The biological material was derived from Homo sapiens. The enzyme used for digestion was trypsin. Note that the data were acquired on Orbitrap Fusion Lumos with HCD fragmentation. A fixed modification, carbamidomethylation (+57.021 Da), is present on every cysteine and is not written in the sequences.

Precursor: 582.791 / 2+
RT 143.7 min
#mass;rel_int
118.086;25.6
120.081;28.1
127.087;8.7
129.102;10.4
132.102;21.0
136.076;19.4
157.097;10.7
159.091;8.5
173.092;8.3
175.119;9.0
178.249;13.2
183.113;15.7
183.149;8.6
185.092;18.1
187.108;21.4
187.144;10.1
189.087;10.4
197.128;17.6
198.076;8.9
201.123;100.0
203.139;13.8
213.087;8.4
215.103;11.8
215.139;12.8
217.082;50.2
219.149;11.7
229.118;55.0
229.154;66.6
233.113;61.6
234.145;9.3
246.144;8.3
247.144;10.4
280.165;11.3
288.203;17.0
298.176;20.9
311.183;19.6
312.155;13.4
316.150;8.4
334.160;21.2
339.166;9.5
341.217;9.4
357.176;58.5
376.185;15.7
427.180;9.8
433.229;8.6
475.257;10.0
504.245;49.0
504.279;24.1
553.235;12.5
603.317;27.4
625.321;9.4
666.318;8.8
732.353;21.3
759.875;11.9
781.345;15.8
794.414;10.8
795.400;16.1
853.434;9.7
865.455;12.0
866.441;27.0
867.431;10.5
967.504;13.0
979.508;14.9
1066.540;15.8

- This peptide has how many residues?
  10 residues.

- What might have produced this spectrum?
  #1 DLQFVEVTDV, very strong

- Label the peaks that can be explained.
  a2 201.12, y2 233.11, b3 357.18, b2 229.12, b4 504.25, immonium F 120.08, b5 603.32, y1 118.09, b6 732.35, y3 334.16, int FVE 376.19, y2-18 215.10, int FVEV 475.26, b3-18 339.17, y4 433.23, y3-18 316.15

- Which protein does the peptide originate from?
  Fibronectin (FN1, P02751), residues 912 to 921.

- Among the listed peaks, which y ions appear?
  y1, y2, y3 and y4.